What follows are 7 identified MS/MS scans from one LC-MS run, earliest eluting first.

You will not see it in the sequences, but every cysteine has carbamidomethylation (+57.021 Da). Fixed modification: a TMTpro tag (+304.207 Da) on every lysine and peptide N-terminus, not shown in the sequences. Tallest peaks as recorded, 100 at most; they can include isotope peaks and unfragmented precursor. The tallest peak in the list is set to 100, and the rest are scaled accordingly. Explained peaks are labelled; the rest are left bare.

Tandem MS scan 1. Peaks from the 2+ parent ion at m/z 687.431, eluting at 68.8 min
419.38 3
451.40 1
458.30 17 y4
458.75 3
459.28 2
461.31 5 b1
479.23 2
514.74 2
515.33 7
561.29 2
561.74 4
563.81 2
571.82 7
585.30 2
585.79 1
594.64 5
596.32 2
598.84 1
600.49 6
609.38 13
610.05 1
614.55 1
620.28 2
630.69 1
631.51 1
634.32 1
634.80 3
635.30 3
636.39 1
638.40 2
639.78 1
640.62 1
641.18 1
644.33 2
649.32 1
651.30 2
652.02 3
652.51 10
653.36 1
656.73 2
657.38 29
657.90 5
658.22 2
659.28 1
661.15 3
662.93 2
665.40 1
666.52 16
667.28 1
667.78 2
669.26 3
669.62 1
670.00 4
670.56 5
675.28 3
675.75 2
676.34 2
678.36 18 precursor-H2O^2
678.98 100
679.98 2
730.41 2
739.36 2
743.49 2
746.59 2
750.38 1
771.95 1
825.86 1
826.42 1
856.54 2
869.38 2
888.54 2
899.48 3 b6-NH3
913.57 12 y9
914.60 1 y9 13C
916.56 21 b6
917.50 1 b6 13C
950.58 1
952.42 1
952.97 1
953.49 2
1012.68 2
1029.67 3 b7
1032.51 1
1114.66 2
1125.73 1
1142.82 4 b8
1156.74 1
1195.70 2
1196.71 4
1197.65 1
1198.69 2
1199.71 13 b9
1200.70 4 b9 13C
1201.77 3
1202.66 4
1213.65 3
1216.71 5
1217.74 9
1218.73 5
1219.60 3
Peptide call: RGLVGEIIGR, 99%
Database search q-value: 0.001 | Precursor neutral mass: 1372.847 Da

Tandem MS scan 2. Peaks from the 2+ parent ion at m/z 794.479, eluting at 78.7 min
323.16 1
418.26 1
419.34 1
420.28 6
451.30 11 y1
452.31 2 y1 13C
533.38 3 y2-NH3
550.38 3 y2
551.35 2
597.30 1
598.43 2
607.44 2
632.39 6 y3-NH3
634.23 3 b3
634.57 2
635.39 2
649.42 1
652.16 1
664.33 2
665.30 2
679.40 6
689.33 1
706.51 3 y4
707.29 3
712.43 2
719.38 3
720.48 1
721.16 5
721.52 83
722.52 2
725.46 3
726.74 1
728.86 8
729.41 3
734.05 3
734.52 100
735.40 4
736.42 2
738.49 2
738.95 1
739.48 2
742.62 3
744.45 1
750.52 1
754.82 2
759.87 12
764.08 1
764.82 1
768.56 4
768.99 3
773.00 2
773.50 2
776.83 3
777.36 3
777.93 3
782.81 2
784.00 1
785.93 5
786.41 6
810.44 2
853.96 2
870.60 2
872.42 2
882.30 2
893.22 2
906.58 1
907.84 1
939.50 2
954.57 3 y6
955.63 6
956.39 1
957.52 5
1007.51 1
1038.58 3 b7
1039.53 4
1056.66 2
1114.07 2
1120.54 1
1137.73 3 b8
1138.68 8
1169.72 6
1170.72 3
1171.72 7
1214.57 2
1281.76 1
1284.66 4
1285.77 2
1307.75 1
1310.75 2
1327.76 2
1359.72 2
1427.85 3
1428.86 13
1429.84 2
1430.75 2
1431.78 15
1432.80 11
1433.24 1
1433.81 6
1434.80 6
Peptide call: ITDTFGVVK, 90%
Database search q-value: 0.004 | Precursor neutral mass: 1586.943 Da

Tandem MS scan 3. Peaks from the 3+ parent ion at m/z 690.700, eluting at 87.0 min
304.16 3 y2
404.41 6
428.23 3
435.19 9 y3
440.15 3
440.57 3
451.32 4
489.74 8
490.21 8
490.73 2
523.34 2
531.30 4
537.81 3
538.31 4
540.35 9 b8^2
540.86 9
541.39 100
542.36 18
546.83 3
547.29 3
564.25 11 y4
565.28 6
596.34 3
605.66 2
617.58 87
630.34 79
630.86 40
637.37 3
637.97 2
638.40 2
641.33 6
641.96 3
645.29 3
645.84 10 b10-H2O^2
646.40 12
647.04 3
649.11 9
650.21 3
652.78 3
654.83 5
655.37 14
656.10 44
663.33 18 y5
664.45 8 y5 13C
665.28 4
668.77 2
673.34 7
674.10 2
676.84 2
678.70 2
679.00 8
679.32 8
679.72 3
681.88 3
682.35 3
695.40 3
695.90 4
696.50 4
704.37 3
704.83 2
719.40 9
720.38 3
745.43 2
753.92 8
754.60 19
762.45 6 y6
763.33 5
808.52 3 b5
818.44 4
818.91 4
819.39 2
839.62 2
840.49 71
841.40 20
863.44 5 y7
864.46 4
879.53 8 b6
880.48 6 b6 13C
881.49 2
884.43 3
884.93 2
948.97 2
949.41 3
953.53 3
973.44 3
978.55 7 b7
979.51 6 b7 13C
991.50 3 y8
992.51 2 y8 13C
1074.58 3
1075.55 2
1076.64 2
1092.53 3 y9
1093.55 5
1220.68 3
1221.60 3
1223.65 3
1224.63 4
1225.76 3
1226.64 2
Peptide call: IFEGGAVTQTVVEMER, 90%
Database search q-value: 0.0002 | Precursor neutral mass: 2069.078 Da

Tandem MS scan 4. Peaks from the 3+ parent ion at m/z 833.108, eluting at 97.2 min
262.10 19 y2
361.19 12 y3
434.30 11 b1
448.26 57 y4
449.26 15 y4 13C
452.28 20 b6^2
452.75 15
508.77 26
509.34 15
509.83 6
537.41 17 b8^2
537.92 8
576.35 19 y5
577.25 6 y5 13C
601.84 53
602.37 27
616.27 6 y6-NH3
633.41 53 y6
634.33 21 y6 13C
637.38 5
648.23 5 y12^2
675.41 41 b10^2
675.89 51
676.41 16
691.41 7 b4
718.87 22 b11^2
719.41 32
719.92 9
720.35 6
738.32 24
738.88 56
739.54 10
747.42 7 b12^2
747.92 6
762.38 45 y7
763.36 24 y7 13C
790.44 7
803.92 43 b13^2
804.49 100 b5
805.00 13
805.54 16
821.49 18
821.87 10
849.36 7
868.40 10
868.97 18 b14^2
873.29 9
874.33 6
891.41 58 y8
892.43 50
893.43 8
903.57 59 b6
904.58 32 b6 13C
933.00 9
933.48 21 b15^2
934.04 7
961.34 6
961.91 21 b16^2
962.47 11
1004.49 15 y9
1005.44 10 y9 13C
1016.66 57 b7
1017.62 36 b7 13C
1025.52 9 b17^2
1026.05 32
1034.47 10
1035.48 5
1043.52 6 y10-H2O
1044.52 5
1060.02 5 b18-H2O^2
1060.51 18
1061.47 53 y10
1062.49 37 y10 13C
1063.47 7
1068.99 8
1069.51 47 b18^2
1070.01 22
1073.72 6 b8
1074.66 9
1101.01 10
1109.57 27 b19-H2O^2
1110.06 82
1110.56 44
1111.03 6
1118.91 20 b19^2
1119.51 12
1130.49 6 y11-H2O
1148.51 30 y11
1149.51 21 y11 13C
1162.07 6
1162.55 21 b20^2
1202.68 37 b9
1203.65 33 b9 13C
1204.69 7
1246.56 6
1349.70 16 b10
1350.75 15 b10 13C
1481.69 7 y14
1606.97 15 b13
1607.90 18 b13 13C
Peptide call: EIGSIVLGEFSGIEEGQSVSR, 99%
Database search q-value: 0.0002 | Precursor neutral mass: 2496.302 Da

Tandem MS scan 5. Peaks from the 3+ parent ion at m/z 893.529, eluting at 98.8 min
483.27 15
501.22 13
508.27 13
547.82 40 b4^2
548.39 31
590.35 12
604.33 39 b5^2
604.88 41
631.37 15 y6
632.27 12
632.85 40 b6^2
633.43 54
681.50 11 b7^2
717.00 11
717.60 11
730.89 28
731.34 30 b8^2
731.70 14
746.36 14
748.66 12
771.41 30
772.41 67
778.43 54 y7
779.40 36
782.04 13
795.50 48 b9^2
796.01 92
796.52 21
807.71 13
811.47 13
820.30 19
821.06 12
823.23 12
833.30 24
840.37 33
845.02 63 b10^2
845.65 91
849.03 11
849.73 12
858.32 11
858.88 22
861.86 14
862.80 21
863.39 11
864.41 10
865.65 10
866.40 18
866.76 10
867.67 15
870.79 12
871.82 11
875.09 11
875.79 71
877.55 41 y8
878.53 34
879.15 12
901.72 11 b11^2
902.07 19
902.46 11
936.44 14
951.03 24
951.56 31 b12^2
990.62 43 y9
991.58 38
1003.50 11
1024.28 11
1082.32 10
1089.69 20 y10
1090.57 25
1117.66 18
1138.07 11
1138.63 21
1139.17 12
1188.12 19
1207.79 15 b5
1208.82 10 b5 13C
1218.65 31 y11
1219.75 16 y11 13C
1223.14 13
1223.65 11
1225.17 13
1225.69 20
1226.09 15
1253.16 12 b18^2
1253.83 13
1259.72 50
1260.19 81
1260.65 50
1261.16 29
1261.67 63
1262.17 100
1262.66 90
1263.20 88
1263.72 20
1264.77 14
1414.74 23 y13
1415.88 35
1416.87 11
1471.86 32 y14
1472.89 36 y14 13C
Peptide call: VKEELGPVEVLVFNAGITR, 99%
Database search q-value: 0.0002 | Precursor neutral mass: 2677.565 Da

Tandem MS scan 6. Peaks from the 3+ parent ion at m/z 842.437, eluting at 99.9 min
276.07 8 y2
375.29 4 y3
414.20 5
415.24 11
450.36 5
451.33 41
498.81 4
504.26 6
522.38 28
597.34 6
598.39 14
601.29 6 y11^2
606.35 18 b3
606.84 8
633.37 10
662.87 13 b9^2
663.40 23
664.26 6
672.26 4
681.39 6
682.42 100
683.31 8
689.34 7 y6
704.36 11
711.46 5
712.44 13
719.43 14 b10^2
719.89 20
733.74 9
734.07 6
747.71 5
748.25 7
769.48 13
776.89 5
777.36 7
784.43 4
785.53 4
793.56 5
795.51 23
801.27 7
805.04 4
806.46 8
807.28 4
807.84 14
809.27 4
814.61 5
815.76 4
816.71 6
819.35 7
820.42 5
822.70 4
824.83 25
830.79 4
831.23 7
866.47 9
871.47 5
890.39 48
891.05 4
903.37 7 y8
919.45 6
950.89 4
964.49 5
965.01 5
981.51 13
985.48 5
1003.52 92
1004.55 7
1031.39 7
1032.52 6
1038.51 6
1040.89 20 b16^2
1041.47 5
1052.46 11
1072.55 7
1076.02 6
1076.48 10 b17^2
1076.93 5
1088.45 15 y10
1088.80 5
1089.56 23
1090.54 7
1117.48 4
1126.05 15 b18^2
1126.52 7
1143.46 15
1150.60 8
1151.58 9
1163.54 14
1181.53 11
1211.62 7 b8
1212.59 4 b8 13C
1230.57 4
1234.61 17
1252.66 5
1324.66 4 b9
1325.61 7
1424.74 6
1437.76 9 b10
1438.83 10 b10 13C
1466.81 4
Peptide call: M[Oxidation]GPFELTDLIGQDVNEAVTR, 90%
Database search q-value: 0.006 | Precursor neutral mass: 2524.289 Da

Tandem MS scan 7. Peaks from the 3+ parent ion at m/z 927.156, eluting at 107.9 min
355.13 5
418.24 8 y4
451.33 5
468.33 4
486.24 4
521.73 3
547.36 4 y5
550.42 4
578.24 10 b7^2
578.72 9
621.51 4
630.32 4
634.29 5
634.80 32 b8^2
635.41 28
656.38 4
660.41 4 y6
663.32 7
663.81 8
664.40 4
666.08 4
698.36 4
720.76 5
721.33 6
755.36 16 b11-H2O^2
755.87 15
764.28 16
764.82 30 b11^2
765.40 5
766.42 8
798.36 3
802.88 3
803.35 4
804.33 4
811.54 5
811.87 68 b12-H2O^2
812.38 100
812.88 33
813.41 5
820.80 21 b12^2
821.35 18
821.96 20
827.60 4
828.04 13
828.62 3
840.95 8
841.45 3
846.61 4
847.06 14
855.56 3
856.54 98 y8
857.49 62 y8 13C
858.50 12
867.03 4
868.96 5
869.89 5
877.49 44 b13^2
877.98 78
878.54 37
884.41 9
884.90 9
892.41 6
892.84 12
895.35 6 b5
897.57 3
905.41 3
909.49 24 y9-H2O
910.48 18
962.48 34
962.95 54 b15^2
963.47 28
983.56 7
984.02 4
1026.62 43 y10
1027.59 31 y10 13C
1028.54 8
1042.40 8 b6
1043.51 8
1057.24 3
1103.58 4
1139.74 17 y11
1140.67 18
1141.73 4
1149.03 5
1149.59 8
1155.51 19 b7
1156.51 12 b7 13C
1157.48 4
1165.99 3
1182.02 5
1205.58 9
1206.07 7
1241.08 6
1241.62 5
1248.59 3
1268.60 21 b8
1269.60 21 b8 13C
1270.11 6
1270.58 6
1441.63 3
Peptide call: DCEDAFLLGDSLLVAPVLESGVR, 90%
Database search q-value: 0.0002 | Precursor neutral mass: 2778.446 Da

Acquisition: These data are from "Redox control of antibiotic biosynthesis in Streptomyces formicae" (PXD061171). The biological material was derived from Streptomyces formicae. Conditions of this sample: material: whole-cell biomass; medium: SFM agar; time: 5 days growth. For digestion, trypsin was used. The instrument in this experiment was Orbitrap Eclipse; ions were fragmented by CID. Fragments were measured at unit resolution, so match them within 0.5 m/z.